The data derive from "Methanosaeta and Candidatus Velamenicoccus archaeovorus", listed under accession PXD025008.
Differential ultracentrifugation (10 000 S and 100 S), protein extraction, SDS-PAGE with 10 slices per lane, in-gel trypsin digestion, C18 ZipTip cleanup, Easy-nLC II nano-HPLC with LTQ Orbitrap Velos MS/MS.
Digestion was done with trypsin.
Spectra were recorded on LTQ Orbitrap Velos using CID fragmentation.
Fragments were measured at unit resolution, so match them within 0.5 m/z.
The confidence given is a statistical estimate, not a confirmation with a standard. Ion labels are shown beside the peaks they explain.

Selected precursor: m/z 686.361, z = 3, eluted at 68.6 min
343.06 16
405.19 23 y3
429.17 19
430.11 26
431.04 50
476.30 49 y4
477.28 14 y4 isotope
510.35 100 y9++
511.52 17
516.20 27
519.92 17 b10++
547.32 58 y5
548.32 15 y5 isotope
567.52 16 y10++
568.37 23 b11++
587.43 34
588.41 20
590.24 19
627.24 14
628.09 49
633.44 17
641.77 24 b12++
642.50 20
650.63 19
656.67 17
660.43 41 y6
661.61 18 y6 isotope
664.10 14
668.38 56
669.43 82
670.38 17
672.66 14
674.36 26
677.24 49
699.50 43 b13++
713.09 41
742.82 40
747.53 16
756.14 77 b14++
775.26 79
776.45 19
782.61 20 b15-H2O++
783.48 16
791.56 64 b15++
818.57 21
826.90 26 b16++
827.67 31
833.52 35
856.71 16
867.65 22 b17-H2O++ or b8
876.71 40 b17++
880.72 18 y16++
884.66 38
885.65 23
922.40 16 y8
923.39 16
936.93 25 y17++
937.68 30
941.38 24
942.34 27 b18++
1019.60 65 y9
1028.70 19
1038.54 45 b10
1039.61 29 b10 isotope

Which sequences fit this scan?
AIIM[+15.9949]AHTLGNPFDLAAVMR - confident

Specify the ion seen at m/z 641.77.
m/z 641.77, ion b12++, the first 12 residues (AIIMAHTLGNPF), charge 2+.